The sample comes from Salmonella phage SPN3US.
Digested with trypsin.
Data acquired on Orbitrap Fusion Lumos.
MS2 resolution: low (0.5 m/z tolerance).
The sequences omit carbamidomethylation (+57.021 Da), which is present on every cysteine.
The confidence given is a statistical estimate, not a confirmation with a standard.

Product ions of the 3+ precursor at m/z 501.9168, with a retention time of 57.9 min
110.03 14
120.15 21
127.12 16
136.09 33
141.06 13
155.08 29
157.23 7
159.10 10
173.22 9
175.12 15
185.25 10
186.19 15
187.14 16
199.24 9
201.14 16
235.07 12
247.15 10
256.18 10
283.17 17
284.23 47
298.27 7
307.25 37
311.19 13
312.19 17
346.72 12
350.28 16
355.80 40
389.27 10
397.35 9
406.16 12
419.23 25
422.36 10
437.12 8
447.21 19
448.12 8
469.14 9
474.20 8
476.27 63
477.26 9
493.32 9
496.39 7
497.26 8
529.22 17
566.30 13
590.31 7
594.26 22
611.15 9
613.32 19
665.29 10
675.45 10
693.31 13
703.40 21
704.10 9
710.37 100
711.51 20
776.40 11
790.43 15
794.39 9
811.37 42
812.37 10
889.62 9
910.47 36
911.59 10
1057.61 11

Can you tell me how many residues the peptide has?
13 residues long.

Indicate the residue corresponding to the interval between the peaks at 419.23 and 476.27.
The observed gap, 57.04, agrees with the residue mass of glycine (G), 57.02.

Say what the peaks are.
y1	175.12
y3	419.23
y4	476.27
y5	613.32
y5²⁺	307.25
y6	710.37
y6²⁺	355.80
y7	811.37
y7²⁺	406.16
y8	910.47
y9	1057.61
y9²⁺	529.22
y10²⁺	611.15
y11²⁺	675.45
y12²⁺	704.10
b2	155.08
b3	284.23
b4	447.21
b5	594.26
b6	693.31
b7	794.39
b12²⁺	665.29
y1-H2O	157.23
b7-H2O	776.40
a2	127.12
a3	256.18
a5	566.30
imm(H)	110.03
imm(F)	120.15
imm(Y)	136.09
b4+i	448.12
y4+i	477.26
y6+i	711.51
y7+i	812.37
y8+i	911.59

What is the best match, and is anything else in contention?
PGEYFVTPHGPFR
Confidence: 99%

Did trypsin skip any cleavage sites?
None were missed.

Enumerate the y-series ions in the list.
y1, y3, y4, y5, y6, y7, y8, y9, y10, y11 and y12.

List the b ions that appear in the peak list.
b2, b3, b4, b5, b6, b7 and b12.